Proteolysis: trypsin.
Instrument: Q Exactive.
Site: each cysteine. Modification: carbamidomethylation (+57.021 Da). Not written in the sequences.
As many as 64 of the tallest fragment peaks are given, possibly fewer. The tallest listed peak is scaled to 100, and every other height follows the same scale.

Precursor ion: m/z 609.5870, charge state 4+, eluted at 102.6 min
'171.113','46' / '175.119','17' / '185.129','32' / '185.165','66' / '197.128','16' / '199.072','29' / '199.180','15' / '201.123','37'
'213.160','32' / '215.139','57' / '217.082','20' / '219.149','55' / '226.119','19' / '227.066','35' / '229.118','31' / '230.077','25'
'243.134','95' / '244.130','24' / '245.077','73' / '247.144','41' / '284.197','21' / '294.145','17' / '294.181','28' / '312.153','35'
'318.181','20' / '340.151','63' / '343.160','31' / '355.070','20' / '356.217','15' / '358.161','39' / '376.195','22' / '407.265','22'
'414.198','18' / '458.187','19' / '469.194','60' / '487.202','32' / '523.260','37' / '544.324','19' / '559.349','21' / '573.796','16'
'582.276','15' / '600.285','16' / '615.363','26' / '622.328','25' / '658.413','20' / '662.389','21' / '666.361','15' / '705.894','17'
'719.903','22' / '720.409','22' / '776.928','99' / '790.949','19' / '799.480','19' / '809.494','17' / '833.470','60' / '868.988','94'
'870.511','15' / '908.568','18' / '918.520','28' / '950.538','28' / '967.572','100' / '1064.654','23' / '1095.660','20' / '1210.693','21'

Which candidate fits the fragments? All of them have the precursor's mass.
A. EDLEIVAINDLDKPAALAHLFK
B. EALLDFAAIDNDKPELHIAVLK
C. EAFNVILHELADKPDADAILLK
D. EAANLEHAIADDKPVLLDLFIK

Candidate A, EDLEIVAINDLDKPAALAHLFK. b and y ions matched to peaks: 19 for A, 0 for B, 0 for C and 1 for D.

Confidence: 99%
Peaks accounted for: 294.181 = y2; 407.265 = y3; 544.324 = y4; 615.363 = y5; 799.480 = y7; 870.511 = y8; 967.572 = y9; 1095.660 = y10; 1210.693 = y11; 662.389 = y12^2+; 719.903 = y13^2+; 776.928 = y14^2+; 833.470 = y15^2+; 868.988 = y16^2+; 918.520 = y17^2+; 245.077 = b2; 358.161 = b3; 487.202 = b4; 600.285 = b5; 356.217 = y6-17^2+; 950.538 = y9-17; 227.066 = b2-18; 340.151 = b3-18; 469.194 = b4-18; 582.276 = b5-18; 217.082 = a2; 171.113 = int(VA); 185.129 = int(AI); 185.165 = int(IV-28); 201.123 = int(DL-28); 213.160 = int(IV); 215.139 = int(LE-28); 229.118 = int(DL); 230.077 = int(ND); 243.134 = int(LE); 244.130 = int(DK); 284.197 = int(IVA); 343.160 = int(IND); 414.198 = int(AIND); 458.187 = int(NDLD); 720.409 = y13^2+ isotope